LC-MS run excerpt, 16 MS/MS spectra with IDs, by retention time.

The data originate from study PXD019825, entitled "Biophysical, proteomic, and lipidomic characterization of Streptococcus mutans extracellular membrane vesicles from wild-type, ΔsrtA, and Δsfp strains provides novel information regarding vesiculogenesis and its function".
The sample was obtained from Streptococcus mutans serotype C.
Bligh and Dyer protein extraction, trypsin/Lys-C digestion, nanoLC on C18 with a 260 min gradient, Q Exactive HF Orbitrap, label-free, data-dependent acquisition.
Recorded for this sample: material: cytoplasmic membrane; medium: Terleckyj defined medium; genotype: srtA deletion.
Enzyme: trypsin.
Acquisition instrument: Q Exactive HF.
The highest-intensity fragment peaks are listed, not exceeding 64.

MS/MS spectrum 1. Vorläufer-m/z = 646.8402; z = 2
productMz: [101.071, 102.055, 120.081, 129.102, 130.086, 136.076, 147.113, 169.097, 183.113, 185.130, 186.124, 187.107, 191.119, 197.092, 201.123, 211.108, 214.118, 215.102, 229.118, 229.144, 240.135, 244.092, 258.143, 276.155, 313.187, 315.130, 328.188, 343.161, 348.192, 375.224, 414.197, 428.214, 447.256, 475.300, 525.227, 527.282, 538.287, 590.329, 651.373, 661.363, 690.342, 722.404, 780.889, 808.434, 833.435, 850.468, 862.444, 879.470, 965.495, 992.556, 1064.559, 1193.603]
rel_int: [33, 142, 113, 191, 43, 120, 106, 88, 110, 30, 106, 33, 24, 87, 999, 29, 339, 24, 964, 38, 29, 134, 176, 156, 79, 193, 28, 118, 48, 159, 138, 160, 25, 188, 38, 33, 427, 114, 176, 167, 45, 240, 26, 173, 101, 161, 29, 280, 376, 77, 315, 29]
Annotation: y1 = 147.11, y2 = 276.16, y3 = 375.22, y4 = 538.29, y5 = 651.37, y6 = 722.40, y7 = 850.47, y8 = 965.50, y9 = 1064.56, y10 = 1193.60, b2 = 229.12, b3 = 328.19, y1-H2O = 129.10, y1-NH3 = 130.09, y2-H2O = 258.14, y7-NH3 = 833.44, b2-H2O = 211.11, a2 = 201.12, internal AI = 185.13, internal VD-CO = 187.11, internal VD = 215.10, internal DQ = 244.09, internal QAI = 313.19, internal DQA = 315.13, internal VDQ = 343.16, internal AIY = 348.19, internal VDQA = 414.20, internal DQAI = 428.21, internal AIYV = 447.26, Imm-Q = 101.07, Imm-E = 102.06, Imm-Y = 136.08
Peptide call: VEVDQAIYVEK
Conf.: confident, 99%
Monoisotopic mass: 1291.6660 Da; Matched intensity: 74%; Bonds covered: 10 of 10; Neutral mass: 1291.666 Da

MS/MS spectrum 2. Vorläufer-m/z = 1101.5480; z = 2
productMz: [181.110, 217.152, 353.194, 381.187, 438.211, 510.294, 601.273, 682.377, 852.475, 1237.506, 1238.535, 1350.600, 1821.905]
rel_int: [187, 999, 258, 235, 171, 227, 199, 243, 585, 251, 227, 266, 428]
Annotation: y4 = 510.29, y6 = 682.38, y8 = 852.48, y17 = 1821.91, b4 = 381.19, b5 = 438.21, b6 = 601.27, b12 = 1237.51, b13 = 1350.60, a4 = 353.19
Peptide call: TAAHGYSSYGNQIGLATTYVK
Conf.: fairly confident, 90%
Monoisotopic mass: 2201.0753 Da; Matched intensity: 67%; Bonds covered: 7 of 20; Neutral mass: 2201.081 Da

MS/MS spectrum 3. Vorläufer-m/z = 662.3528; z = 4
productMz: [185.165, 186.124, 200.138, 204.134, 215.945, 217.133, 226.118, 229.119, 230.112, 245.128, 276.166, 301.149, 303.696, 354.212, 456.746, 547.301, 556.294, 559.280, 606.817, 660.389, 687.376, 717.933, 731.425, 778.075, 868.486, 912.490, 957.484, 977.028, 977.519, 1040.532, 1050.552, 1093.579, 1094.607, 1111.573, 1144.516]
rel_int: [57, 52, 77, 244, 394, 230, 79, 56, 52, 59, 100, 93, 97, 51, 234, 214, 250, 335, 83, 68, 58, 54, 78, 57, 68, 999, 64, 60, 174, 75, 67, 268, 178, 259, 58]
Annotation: y2 = 204.13, y5 = 547.30, y6 = 660.39, y7 = 731.43, y8 = 868.49, y10 = 1093.58, y17 2+ = 977.03, b18 2+ = 1050.55, y2-H2O = 186.12
Peptide call: APFSYKFDQEVIKPQHAIETIGK
Conf.: fairly confident, 90%
Monoisotopic mass: 2645.3853 Da; Matched intensity: 21%; Bonds covered: 7 of 22; Neutral mass: 2645.382 Da

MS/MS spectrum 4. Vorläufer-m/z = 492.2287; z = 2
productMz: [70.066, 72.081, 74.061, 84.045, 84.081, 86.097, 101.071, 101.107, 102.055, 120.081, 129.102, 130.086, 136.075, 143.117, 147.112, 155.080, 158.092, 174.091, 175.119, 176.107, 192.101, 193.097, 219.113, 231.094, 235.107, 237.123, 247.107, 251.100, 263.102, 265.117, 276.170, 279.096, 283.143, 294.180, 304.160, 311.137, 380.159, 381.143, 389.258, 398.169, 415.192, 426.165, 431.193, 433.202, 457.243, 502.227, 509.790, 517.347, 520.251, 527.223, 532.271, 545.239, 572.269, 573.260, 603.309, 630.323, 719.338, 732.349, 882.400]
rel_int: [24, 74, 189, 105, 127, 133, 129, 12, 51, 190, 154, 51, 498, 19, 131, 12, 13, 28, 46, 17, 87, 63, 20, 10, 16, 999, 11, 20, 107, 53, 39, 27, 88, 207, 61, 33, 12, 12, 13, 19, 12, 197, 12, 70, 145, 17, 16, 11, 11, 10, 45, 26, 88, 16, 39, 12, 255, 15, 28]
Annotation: y1 = 147.11, y2 = 294.18, y3 = 457.24, y4 = 572.27, y5 = 719.34, y6 = 882.40, b2 = 265.12, y1-H2O = 129.10, y1-NH3 = 130.09, b2-H2O = 247.11, a1 = 74.06, a2 = 237.12, internal FD-CO = 235.11, internal DY-CO = 251.10, internal FD = 263.10, internal DY = 279.10, internal YF-CO = 283.14, internal YF = 311.14, internal YFD = 426.17, Imm-K-NH3 = 84.08, Imm-K = 101.11, Imm-F = 120.08, Imm-Y = 136.08
Peptide call: TYFDYFK
Conf.: confident, 99%
Monoisotopic mass: 982.4436 Da; Matched intensity: 74%; Bonds covered: 6 of 6; Neutral mass: 982.443 Da
Looks chimeric with: KFLKPGFEAITEAVEER/4 at m/z 491.77, with y1 = 175.12, b2 = 276.17, y2 = 304.16, y3 = 433.20, b4 = 517.35, y4 = 532.27, y5 = 603.31, y6 = 732.35

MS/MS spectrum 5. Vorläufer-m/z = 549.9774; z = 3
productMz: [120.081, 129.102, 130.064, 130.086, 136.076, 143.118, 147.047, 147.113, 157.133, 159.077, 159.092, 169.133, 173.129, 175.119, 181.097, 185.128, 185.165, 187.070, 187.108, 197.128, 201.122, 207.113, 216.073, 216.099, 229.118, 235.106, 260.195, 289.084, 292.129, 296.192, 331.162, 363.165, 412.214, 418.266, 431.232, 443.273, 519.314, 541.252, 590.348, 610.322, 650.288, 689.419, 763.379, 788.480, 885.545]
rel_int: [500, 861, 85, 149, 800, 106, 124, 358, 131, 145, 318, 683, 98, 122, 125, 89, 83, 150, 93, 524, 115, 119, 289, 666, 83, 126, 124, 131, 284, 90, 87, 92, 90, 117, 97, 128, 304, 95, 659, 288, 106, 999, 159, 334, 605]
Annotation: y1 = 147.11, y2 = 260.20, y4 = 418.27, y5 = 519.31, y6 = 590.35, y7 = 689.42, y8 = 788.48, y9 = 885.55, y9 2+ = 443.27, b2 = 185.13, b7 = 763.38, y1-H2O = 129.10, y1-NH3 = 130.09, y4-NH3 2+ = 201.12, a2 = 157.13, internal SA = 159.08, internal VP-CO = 169.13, internal VP = 197.13, internal AY-CO = 207.11, internal AY = 235.11, internal YQ = 292.13, internal ATSA = 331.16, internal AYQ = 363.17, Imm-Y = 136.08
Peptide call: LAYQMGVPVVATSALK
Conf.: confident, 99%
Monoisotopic mass: 1646.9066 Da; Matched intensity: 68%; Bonds covered: 9 of 15; Neutral mass: 1646.910 Da

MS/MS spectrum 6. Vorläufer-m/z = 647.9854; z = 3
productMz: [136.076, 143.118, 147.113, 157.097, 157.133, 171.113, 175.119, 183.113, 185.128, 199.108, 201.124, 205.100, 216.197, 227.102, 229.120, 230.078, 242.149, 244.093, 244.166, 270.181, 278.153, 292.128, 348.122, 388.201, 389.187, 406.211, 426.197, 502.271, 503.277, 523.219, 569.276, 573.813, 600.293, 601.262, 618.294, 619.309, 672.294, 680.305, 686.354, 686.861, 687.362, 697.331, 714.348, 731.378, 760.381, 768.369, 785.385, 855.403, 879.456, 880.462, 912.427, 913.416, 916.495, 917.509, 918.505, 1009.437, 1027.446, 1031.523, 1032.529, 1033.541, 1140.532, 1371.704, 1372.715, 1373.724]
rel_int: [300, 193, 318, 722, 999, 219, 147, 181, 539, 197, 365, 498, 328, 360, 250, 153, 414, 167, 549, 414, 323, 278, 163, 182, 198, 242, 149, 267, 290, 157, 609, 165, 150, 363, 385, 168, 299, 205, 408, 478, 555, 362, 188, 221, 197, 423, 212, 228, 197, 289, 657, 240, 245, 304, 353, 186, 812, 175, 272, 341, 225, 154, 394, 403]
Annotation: y1 = 147.11, y2 = 278.15, y3 = 406.21, y4 = 569.28, y5 = 697.33, y6 = 768.37, y7 = 855.40, y8 = 912.43, y9 = 1027.45, y10 = 1140.53, b6 = 618.29, b7 = 731.38, y3-H2O = 388.20, y3-NH3 = 389.19, y5-NH3 = 680.31, y9-H2O = 1009.44, b6-NH3 = 601.26, b7-NH3 = 714.35, b8-NH3 = 785.39, internal DGA = 244.09, Imm-Y = 136.08
Peptide call: LNDGAFLALDGSAQYQMK
Conf.: confident, 98%
Monoisotopic mass: 1940.9302 Da; Matched intensity: 33%; Bonds covered: 12 of 17; Neutral mass: 1940.934 Da

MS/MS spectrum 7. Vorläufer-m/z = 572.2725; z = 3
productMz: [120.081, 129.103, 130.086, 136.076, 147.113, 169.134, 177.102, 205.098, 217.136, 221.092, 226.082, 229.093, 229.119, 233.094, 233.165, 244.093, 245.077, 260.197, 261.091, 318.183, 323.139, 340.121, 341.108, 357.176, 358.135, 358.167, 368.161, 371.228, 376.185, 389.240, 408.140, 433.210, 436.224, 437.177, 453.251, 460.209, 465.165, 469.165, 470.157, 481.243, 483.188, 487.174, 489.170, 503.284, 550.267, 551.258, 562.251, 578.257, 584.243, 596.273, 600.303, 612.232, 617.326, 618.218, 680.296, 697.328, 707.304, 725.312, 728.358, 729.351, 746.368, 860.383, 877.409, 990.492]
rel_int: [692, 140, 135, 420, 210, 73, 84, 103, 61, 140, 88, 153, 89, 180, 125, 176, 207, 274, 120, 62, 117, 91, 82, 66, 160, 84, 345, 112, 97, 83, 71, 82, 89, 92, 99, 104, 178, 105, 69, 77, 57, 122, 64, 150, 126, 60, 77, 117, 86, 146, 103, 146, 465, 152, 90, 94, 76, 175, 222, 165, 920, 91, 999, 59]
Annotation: y1 = 147.11, y2 = 260.20, y3 = 389.24, y4 = 503.28, y5 = 617.33, y6 = 746.37, y7 = 877.41, y8 = 990.49, b2 = 221.09, b3 = 368.16, b4 = 481.24, b5 = 596.27, b6 = 725.31, y1-H2O = 129.10, y1-NH3 = 130.09, y3-H2O = 371.23, y5-NH3 = 600.30, y6-H2O = 728.36, y7-NH3 = 860.38, b5-H2O = 578.26, b6-H2O = 707.30, a4 = 453.25, internal GF-CO = 177.10, internal GF = 205.10, internal EN-H2O = 226.08, internal NN = 229.09, internal ID = 229.12, internal ME-CO = 233.09, internal EN = 244.09, internal DE = 245.08, internal ME = 261.09, internal GFI = 318.18, internal NEL = 357.18, internal ENN = 358.14, internal FID = 376.19, internal GFID = 433.21, Imm-F = 120.08, Imm-Y = 136.08
Peptide call: YGFIDEIMENNELK
Conf.: confident, 99%
Monoisotopic mass: 1713.7920 Da; Matched intensity: 75%; Bonds covered: 12 of 13; Neutral mass: 1713.796 Da

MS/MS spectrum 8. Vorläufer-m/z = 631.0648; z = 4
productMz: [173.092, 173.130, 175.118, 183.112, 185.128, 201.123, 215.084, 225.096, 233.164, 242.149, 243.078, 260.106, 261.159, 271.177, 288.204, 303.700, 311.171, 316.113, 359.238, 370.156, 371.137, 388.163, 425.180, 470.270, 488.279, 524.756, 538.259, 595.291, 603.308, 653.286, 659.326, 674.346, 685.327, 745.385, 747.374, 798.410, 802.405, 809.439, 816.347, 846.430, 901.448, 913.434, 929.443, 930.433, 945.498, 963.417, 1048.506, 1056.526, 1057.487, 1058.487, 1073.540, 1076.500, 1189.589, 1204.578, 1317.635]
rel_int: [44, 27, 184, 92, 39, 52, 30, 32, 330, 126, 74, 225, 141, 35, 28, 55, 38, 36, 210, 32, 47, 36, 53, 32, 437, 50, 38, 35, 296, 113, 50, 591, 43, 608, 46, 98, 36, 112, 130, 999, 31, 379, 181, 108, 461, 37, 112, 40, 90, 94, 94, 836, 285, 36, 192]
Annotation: y1 = 175.12, y2 = 288.20, y3 = 359.24, y4 = 488.28, y5 = 603.31, y6 = 674.35, y7 = 745.39, y8 = 846.43, y9 = 945.50, y10 = 1073.54, y11 = 1204.58, b2 = 261.16, b6 = 685.33, b7 = 798.41, b8 = 913.43, b9 = 1076.50, b10 = 1189.59, b10 2+ = 595.29, b11 = 1317.64, b11 2+ = 659.33, y2-NH3 = 271.18, y4-H2O = 470.27, y10-NH3 = 1056.53, b9-H2O = 1058.49, a2 = 233.16, a9 = 1048.51, internal TA = 173.09, internal VT-CO = 173.13, internal VT-H2O = 183.11, internal LA = 185.13, internal VT = 201.12, internal SH = 225.10, internal IQ = 242.15, internal QM = 260.11, internal ADE = 316.11, internal QMQ = 388.16
Peptide call: FLASHELDYIQMQVTAADEALR
Conf.: confident, 99%
Monoisotopic mass: 2520.2319 Da; Matched intensity: 85%; Bonds covered: 17 of 21; Neutral mass: 2520.230 Da

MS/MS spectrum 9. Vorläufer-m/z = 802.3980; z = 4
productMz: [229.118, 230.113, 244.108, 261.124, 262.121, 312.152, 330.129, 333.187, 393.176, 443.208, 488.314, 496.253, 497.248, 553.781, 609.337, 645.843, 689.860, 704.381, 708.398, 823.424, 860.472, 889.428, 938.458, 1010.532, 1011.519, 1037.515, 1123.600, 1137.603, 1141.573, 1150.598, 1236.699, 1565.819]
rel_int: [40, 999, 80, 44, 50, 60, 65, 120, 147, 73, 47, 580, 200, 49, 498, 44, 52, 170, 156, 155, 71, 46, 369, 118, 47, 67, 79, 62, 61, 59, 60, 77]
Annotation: y3 = 333.19, y4 = 496.25, y5 = 609.34, y6 = 708.40, y7 = 823.42, y8 = 938.46, y9 = 1037.52, y10 = 1150.60, b2 = 229.12, internal PVD = 312.15, internal VDD = 330.13
Peptide call: VEENTTEMPVDITNRDVILVDDVLYTGR
Conf.: fairly confident, 90%
Monoisotopic mass: 3205.5813 Da; Matched intensity: 46%; Bonds covered: 9 of 27; Neutral mass: 3205.563 Da

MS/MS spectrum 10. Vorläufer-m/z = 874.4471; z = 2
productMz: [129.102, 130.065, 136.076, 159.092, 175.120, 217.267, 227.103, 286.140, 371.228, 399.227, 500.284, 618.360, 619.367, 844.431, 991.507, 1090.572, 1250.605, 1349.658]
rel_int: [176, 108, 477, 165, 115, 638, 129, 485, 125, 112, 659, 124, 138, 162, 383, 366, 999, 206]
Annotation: y1 = 175.12, y4 = 500.28, y7 = 844.43, y8 = 991.51, y9 = 1090.57, y10 = 1250.61, y11 = 1349.66, b3 = 286.14, b4 = 399.23, a4 = 371.23
Peptide call: GDLLVC[Carbamidomethyl]VFNMVPVER
Conf.: confident, 99%
Monoisotopic mass: 1746.8797 Da; Matched intensity: 65%; Bonds covered: 8 of 14; Neutral mass: 1746.880 Da

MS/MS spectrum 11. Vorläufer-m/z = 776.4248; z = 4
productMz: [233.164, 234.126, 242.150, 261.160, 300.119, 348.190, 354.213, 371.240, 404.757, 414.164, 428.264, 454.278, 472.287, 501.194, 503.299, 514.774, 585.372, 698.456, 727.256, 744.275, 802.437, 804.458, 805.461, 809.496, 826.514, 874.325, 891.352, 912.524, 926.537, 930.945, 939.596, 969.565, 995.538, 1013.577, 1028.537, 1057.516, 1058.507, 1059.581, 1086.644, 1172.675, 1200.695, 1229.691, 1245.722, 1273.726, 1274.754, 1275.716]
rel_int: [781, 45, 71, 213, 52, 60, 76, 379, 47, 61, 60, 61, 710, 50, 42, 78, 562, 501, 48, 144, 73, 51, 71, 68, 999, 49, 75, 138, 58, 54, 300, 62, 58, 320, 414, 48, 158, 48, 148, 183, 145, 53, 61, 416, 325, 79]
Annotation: y3 = 371.24, y4 = 472.29, y5 = 585.37, y6 = 698.46, y7 = 826.51, y8 = 939.60, y10 = 1200.70, b2 = 261.16, b3 = 348.19, b9 = 1059.58, b10 = 1172.68, b11 = 1273.73, y3-NH3 = 354.21, y4-H2O = 454.28, y7-NH3 = 809.50, y7-H2O 2+ = 404.76, a2 = 233.16, internal IQ = 242.15, internal PSD = 300.12, internal PSDN = 414.16, internal PSDNS = 501.19
Peptide call: FISPIRPFTLTPSDNSENFIQLITPVR
Conf.: fairly confident, 90%
Monoisotopic mass: 3101.6550 Da; Matched intensity: 68%; Bonds covered: 12 of 26; Neutral mass: 3101.670 Da

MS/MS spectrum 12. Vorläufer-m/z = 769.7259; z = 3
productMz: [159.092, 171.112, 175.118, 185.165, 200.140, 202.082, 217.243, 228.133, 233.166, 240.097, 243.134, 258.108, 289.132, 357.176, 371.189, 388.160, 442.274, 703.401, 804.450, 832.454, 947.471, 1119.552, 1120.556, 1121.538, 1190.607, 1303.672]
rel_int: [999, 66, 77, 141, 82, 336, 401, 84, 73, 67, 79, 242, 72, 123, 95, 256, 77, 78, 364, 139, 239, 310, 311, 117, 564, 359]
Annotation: y6 = 703.40, y7 = 832.45, y8 = 947.47, y10 = 1119.55, y11 = 1190.61, y12 = 1303.67, b2 = 202.08, b3 = 388.16, internal QV-CO = 200.14, internal QV = 228.13, internal EQ-H2O = 240.10, internal LE = 243.13, internal EQ = 258.11, internal EQV = 357.18, internal LEQ = 371.19, Imm-W = 159.09, y10 iso1 = 1120.56
Peptide call: SNWFLEQVIATADEELASRK
Conf.: fairly confident, 90%
Monoisotopic mass: 2306.1543 Da; Matched intensity: 76%; Bonds covered: 8 of 19; Neutral mass: 2306.156 Da

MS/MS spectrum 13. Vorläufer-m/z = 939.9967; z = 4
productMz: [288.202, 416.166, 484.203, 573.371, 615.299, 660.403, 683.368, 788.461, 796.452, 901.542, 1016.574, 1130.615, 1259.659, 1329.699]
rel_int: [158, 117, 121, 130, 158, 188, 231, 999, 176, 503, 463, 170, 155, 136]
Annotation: y2 = 288.20, y5 = 573.37, y6 = 660.40, y7 = 788.46, y8 = 901.54, y9 = 1016.57, y10 = 1130.62, y12 = 1329.70, b6 = 615.30, b5-H2O = 484.20
Peptide call: IDGESILDNISFTLNPGDKTAIIAQNDIQSTALIR
Conf.: fairly confident, 90%
Monoisotopic mass: 3755.9581 Da; Matched intensity: 82%; Bonds covered: 9 of 34; Neutral mass: 3755.958 Da

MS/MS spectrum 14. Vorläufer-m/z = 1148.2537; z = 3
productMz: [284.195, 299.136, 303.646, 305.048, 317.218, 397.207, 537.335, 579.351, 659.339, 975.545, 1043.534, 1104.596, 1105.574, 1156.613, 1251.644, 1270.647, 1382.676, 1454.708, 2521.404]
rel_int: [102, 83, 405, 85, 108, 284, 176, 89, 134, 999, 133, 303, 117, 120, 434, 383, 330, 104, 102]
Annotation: y3 = 317.22, y5 = 579.35, y9 = 975.55, y10 = 1104.60, y11 = 1251.64, y12 = 1382.68, b3 = 284.20, b10 = 1043.53, b11 = 1156.61, b12 = 1270.65, b6-H2O = 537.34, internal PALD = 397.21
Peptide call: IAVGLTLDEMINPVTGTTYAMFEPALDYVVAK
Conf.: fairly confident, 90%
Monoisotopic mass: 3441.7452 Da; Matched intensity: 77%; Bonds covered: 10 of 31; Neutral mass: 3441.739 Da

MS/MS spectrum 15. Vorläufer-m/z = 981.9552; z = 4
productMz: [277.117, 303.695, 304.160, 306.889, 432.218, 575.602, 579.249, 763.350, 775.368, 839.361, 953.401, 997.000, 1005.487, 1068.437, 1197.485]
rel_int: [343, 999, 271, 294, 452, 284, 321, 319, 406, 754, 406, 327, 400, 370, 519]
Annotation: y2 = 304.16, y3 = 432.22, y4 = 579.25, y6 = 839.36, y7 = 953.40, y8 = 1068.44, y9 = 1197.49, b18 2+ = 997.00, y6-CH4SO = 775.37, internal FE = 277.12
Peptide call: TKEVNAESALKEVTDMFVTLFENMEDNPYM[Oxidation]QER
Conf.: fairly confident, 90%
Monoisotopic mass: 3923.7904 Da; Matched intensity: 64%; Bonds covered: 8 of 32; Neutral mass: 3923.792 Da

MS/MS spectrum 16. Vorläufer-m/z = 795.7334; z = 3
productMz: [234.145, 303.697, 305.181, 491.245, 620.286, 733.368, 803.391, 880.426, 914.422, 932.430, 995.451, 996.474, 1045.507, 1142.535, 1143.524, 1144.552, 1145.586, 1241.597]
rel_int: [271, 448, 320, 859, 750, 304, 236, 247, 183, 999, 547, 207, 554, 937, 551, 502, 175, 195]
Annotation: y2 = 234.15, y3 = 305.18, y5 = 491.25, y6 = 620.29, y7 = 733.37, y8 = 880.43, y9 = 995.45, y10 = 1142.54, y11 = 1241.60, b8 = 803.39, b9 = 932.43, b10 = 1045.51, b9-H2O = 914.42
Peptide call: LGLEDAGFEIVVFDFLEGEASK
Conf.: confident, 99%
Monoisotopic mass: 2384.1788 Da; Matched intensity: 77%; Bonds covered: 12 of 21; Neutral mass: 2384.178 Da